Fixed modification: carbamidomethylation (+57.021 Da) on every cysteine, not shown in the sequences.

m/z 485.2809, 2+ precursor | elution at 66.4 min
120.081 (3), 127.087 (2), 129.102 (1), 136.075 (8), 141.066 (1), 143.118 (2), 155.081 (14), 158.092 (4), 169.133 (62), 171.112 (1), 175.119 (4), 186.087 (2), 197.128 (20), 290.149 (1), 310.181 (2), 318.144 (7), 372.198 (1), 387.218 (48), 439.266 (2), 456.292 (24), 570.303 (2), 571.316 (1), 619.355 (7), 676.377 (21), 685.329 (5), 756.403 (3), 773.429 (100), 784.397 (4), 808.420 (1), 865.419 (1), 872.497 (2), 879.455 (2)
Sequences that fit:
  PVPGYPALR | confident
Molecular formula: C46H72N12O11
Precursor mass error: +3.0 ppm
Bonds covered: 6 of 8
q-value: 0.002
Precursor neutral mass: 968.547 Da
Peptide ends: one end was not made by the enzyme
Peak identities:
175.12 y1+
456.29 y4+
619.36 y5+
310.18 y5++
676.38 y6+
773.43 y7+
387.22 y7++
872.50 y8+
197.13 b2+
158.09 y1-NH3+
439.27 y4-NH3+
756.40 y7-NH3+
169.13 a2+
127.09 int(PG-CO)
155.08 int(PG)
318.14 int(PGY)
136.08 Imm-Y

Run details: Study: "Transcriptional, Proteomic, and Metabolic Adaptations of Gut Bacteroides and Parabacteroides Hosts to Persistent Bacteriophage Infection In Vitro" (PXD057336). Protease used: trypsin. Which instrument and fragmentation? Orbitrap Exploris 480 and HCD.